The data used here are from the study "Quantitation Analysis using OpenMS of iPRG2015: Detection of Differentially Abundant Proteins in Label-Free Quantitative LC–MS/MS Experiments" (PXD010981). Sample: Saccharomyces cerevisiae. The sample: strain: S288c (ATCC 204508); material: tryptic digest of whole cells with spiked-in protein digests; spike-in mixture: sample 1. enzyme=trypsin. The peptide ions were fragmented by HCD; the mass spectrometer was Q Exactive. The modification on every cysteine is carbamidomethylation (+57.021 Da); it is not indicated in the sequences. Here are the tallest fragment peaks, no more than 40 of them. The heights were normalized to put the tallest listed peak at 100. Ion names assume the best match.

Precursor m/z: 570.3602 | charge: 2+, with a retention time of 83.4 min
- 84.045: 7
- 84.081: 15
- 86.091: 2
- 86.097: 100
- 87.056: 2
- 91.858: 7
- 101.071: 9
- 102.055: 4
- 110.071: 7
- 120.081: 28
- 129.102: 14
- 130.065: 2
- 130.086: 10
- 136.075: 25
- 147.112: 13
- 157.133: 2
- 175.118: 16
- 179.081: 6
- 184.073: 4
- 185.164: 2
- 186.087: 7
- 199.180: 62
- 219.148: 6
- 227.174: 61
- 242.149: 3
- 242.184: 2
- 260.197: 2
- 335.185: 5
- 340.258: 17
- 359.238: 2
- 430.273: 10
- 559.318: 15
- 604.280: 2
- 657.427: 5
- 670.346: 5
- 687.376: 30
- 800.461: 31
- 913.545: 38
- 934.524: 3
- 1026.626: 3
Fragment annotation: imm. E-H2O = 84.045, imm. L/I = 86.097, imm. Q = 101.071, imm. E = 102.055, y(1) = 175.118, a(2) = 199.180, b(2) = 227.174, internal LQ = 242.149, y(6)-H2O++ = 335.185, b(3) = 340.258, y(3) = 359.238, y(4) = 430.273, y(5) = 559.318, y(6)-NH3 = 670.346, y(6) = 687.376, y(7) = 800.461, y(8) = 913.545, y(9) = 1026.626
Top candidate: ILLLQEAALR (0.99)
PTMs: none
Elemental formula: C52H94N14O14
Calculated monoisotopic mass: 1138.7074 Da
Bond coverage: 8 of 9